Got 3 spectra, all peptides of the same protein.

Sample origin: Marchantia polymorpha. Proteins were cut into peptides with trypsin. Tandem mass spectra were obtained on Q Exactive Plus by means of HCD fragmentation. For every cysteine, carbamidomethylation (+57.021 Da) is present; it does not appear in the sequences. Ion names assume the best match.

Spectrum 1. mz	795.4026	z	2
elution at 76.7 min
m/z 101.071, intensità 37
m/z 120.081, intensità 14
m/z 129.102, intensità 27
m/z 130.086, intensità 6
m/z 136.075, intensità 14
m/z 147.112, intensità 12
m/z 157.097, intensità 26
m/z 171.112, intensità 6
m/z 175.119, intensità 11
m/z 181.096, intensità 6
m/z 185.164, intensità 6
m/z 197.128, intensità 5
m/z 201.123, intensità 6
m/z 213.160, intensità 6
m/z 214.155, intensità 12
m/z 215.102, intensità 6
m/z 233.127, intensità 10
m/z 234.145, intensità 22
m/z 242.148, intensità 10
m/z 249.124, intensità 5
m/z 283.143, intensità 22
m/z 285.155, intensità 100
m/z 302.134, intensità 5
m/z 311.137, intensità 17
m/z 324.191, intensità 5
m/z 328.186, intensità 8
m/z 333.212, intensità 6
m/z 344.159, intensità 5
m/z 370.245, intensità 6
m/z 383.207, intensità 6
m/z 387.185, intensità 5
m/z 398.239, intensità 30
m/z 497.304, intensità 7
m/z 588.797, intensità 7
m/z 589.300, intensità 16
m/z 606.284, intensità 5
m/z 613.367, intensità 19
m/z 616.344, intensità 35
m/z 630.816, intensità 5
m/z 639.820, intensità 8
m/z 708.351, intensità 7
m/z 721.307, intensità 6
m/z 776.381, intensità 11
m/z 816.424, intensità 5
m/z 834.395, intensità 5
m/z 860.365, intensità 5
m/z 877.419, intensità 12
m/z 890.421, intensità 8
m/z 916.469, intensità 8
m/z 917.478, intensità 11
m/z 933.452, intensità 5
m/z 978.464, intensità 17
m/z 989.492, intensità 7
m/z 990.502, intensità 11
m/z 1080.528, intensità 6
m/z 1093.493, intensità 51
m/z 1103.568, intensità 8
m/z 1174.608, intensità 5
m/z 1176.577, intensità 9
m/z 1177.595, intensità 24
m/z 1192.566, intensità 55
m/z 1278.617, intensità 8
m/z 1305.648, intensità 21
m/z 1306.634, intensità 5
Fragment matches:
m/z 147.112: y1+
m/z 234.145: y2+
m/z 333.212: y3+
m/z 616.344: y5+
m/z 776.381: y6+
m/z 877.419: y7+
m/z 978.464: y8+
m/z 1093.493: y9+
m/z 1192.566: y10+
m/z 1305.648: y11+
m/z 157.097: b2+
m/z 285.155: b3+
m/z 398.239: b4+
m/z 497.304: b5+
m/z 130.086: y1-NH3+
m/z 708.351: y12-H2O++
m/z 129.102: a2+
m/z 370.245: a4+
m/z 185.164: int IV-CO
m/z 213.160: int IV
m/z 214.155: int QI-CO
m/z 215.102: int VD
m/z 242.148: int QI
m/z 328.186: int IVD
m/z 383.207: int PWV
m/z 101.071: imm Q
Leading candidate: GVQIVDTTCPWVSK
Posterior probability: 99%

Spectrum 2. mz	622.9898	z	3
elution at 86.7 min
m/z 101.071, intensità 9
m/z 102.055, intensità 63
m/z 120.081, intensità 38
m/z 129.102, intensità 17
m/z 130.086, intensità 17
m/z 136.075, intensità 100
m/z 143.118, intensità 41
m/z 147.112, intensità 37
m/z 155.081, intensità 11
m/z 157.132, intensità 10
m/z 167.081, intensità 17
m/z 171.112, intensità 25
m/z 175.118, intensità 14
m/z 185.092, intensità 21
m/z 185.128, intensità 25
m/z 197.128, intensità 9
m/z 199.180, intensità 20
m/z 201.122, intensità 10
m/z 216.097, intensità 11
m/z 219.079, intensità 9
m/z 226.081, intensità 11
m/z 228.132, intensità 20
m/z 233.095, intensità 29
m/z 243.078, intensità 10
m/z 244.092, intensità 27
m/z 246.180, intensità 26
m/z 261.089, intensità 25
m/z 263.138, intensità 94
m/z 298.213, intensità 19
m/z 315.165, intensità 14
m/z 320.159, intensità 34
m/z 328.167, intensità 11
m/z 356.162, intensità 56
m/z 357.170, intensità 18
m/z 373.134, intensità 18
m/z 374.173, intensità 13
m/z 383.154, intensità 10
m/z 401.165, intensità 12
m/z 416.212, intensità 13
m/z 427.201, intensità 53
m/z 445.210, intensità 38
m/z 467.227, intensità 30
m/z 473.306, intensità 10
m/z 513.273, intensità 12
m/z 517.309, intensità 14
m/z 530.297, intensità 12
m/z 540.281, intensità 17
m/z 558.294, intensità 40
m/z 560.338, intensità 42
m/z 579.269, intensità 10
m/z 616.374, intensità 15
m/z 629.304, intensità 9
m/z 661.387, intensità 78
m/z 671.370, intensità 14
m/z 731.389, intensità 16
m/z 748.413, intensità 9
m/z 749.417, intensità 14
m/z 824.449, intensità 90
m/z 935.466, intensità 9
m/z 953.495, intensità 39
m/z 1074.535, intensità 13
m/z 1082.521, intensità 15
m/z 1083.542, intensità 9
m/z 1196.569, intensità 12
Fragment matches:
m/z 147.112: y1+
m/z 246.180: y2+
m/z 473.306: y4+
m/z 560.338: y5+
m/z 661.387: y6+
m/z 824.449: y7+
m/z 953.495: y8+
m/z 1196.569: y10+
m/z 261.089: b2+
m/z 374.173: b3+
m/z 445.210: b4+
m/z 558.294: b5+
m/z 671.370: b6+
m/z 129.102: y1-H2O+
m/z 130.086: y1-NH3+
m/z 243.078: b2-H2O+
m/z 356.162: b3-H2O+
m/z 427.201: b4-H2O+
m/z 540.281: b5-H2O+
m/z 102.055: a1+
m/z 233.095: a2+
m/z 530.297: a5+
m/z 157.132: int LA-CO
m/z 185.128: int LA
m/z 216.097: int NE-CO
m/z 226.081: int NE-H2O
m/z 228.132: int IN
m/z 244.092: int NE
m/z 298.213: int LAL
m/z 315.165: int SNI
m/z 373.134: int NEE
m/z 416.212: int TSNI
m/z 136.075: imm Y
Leading candidate: EMLALINEEYTSNIVK
Posterior probability: 99%

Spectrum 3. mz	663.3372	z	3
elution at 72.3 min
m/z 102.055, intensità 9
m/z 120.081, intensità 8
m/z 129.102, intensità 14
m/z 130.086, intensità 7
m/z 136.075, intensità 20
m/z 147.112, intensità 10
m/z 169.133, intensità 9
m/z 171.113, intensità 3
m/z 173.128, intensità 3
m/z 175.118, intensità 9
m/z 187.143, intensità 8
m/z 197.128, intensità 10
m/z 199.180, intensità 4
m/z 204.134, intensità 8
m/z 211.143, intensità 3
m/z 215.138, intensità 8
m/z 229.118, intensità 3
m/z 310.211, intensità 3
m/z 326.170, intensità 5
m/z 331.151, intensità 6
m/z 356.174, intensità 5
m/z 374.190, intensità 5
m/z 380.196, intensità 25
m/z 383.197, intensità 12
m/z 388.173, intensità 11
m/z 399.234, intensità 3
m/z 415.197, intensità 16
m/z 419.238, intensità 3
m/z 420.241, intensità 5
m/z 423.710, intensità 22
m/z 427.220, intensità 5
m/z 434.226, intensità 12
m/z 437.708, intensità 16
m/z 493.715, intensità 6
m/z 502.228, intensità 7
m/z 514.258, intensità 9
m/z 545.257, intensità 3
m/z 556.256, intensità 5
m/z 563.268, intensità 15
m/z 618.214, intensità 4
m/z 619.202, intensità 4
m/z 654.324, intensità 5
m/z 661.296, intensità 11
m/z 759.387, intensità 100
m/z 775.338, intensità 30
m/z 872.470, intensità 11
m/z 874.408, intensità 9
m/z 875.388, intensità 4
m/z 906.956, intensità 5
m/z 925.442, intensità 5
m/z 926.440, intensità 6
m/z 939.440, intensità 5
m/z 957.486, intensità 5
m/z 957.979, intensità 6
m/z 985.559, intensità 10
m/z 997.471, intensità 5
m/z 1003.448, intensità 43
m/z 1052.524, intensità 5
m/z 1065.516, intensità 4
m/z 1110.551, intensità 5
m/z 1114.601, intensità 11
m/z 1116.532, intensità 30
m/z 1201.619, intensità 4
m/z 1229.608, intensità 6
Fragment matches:
m/z 147.112: y1+
m/z 204.134: y2+
m/z 434.226: y4+
m/z 563.268: y5+
m/z 759.387: y7+
m/z 380.196: y7++
m/z 872.470: y8+
m/z 985.559: y9+
m/z 1114.601: y10+
m/z 399.234: b3+
m/z 514.258: b4+
m/z 661.296: b5+
m/z 331.151: b5++
m/z 775.338: b6+
m/z 388.173: b6++
m/z 874.408: b7+
m/z 437.708: b7++
m/z 1003.448: b8+
m/z 502.228: b8++
m/z 1116.532: b9+
m/z 1229.608: b10+
m/z 129.102: y1-H2O+
m/z 130.086: y1-NH3+
m/z 545.257: y5-H2O+
m/z 493.715: b8-NH3++
m/z 1201.619: a10+
m/z 169.133: int PV-CO
m/z 197.128: int PV
m/z 211.143: int LP
m/z 229.118: int VE
m/z 310.211: int LPV
m/z 326.170: int PVE
m/z 427.220: int PVET
m/z 556.256: int PVETE
m/z 102.055: imm E
Leading candidate: RLEDM[Oxidation]NVELLPVETEGK
Posterior probability: 99%

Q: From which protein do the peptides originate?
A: 4-hydroxy-3-methylbut-2-enyl diphosphate reductase (AXG93_4874s1370, A0A176WHG2).

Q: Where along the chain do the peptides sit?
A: EMLALINEEYTSNIVK (97-112), RLEDMNVELLPVETEGK (174-190), GVQIVDTTCPWVSK (220-233).

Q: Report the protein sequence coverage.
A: Residues covered: 47; residues in the protein: 485; coverage: 10%.